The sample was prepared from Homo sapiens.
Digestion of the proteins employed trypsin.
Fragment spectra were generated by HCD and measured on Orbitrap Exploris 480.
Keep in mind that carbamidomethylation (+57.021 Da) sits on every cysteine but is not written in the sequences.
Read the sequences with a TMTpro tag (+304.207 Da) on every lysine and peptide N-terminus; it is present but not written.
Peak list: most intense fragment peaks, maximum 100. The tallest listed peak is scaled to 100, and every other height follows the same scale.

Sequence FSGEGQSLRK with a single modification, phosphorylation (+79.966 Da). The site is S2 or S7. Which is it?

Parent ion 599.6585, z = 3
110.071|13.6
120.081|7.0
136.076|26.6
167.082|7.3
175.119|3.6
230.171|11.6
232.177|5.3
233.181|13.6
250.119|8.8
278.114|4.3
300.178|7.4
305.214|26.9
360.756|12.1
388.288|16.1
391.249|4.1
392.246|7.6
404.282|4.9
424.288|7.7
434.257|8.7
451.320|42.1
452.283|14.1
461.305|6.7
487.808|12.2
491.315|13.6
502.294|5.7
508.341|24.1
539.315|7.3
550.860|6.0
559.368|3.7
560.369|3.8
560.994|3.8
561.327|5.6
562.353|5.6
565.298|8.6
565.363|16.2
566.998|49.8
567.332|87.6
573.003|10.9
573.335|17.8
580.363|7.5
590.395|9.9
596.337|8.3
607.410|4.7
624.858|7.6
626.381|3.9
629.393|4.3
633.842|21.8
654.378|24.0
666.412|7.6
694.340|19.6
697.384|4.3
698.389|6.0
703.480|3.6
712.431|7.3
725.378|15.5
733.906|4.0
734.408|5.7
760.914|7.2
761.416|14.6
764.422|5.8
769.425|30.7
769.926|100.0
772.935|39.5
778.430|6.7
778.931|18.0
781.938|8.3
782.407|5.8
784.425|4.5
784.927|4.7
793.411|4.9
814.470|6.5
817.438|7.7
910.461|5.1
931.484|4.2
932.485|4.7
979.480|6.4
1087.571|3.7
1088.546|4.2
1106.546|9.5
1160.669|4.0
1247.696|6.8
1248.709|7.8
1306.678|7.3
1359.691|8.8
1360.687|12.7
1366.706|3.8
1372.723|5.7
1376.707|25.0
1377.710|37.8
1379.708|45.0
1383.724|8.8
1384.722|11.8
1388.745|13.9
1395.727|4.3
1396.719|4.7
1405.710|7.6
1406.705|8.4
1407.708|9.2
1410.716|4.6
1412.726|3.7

When tested against b2 at 539.315, b3 at 596.337 and b4 at 725.378, the placement at S7 holds and the placement at S2 does not. The peptide is FSGEGQS[Phospho]LRK; the site is S7.

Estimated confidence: 0.99
Assignments: [(451.320, "y1"), (360.756, "y3²⁺"), (452.283, "b1"), (539.315, "b2"), (596.337, "b3"), (725.378, "b4"), (782.407, "b5"), (910.461, "b6"), (590.395, "y2-NH3"), (703.480, "y3-NH3"), (487.808, "y6-H3PO4²⁺"), (1160.669, "y8-H3PO4"), (1247.696, "y9-H3PO4"), (979.480, "b7-H3PO4"), (424.288, "a1"), (697.384, "a4"), (566.998, "prec-H3PO4³⁺"), (120.081, "imm(F)"), (305.214, "whole tag"), (567.332, "prec-H3PO4³⁺ M+1"), (1248.709, "y9-H3PO4 M+1")]